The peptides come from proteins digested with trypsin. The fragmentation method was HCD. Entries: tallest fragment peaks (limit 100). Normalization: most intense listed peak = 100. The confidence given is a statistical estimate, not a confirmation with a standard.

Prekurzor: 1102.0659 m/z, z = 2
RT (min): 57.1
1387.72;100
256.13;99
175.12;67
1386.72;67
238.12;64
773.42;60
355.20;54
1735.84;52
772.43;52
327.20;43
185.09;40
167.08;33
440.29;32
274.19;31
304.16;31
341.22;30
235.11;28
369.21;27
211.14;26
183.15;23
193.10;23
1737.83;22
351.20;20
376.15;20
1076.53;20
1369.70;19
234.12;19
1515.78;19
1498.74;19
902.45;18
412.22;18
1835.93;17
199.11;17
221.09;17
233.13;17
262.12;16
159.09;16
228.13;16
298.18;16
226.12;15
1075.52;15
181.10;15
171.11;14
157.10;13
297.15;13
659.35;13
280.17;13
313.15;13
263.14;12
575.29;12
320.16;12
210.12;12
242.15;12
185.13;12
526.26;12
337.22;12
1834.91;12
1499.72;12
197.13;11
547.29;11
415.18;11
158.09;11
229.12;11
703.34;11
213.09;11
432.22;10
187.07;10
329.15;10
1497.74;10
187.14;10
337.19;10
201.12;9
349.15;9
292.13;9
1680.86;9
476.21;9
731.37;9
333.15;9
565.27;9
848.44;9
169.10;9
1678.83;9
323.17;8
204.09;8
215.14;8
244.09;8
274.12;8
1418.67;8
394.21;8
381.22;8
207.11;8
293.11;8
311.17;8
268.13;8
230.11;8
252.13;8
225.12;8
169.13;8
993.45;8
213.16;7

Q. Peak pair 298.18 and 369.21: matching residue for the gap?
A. The spacing comes out at 71.03. That corresponds to alanine (A), residue mass 71.04.

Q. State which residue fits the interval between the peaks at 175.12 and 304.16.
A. Here the gap is 129.04, a match for glutamate (E) with its residue mass of 129.04.

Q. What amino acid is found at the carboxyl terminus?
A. R, that is, arginine.

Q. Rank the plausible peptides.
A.
* IPSAVGYQ[Deamidated]PTLSTDLGGLQER (fairly high)

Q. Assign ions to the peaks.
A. {"158.09": "y1-NH3", "175.12": "y1", "183.15": "a2", "211.14": "b2", "228.13": "int AVG", "238.12": "int PSA-H2O", "256.13": "int PSA", "280.17": "b3-H2O", "298.18": "b3", "304.16": "y2", "320.16": "int VGY", "341.22": "a4", "351.20": "b4-H2O", "355.20": "int PSAV", "369.21": "b4", "412.22": "int PSAVG", "432.22": "y3", "659.35": "y6", "772.43": "y7", "1075.52": "y10", "1076.53": "y10 isotope", "1369.70": "y13-NH3", "1386.72": "y13", "1387.72": "y13 isotope", "1497.74": "y14-H2O", "1498.74": "y14-NH3", "1515.78": "y14", "1678.83": "y15", "1735.84": "y16", "1834.91": "y17", "1835.93": "y17 isotope"}